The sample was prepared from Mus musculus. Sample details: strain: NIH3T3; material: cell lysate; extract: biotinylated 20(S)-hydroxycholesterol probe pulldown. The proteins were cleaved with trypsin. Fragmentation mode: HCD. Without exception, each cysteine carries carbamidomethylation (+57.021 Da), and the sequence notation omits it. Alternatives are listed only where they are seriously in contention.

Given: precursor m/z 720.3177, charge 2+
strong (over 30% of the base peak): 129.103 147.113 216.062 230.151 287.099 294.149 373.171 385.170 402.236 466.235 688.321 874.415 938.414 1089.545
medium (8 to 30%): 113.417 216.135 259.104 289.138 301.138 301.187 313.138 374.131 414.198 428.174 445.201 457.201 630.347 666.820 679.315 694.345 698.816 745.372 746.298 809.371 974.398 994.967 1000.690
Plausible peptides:
  (carb)-GDASKEDIDTAM(ox)K - 90%
Monoisotopic mass: 1438.6246 Da
Mass error: -2.6 ppm
Bond coverage: 9 of 12
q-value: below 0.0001
Neutral mass: 1438.621 Da
Matched peaks: 147.113 is y1 | 294.149 is y2 | 466.235 is y4 | 694.345 is y6 | 809.371 is y7 | 938.414 is y8 | 216.062 is b2 | 287.099 is b3 | 374.131 is b4 | 746.298 is b7 | 129.103 is y1-H2O | 230.151 is y2-CH4SO | 301.187 is y3-CH4SO | 402.236 is y4-CH4SO | 630.347 is y6-CH4SO | 745.372 is y7-CH4SO | 874.415 is y8-CH4SO | 1089.545 is y10-CH4SO | 259.104 is a3 | 688.321 is precursor-CH4SO^2+ | 373.171 is KED internal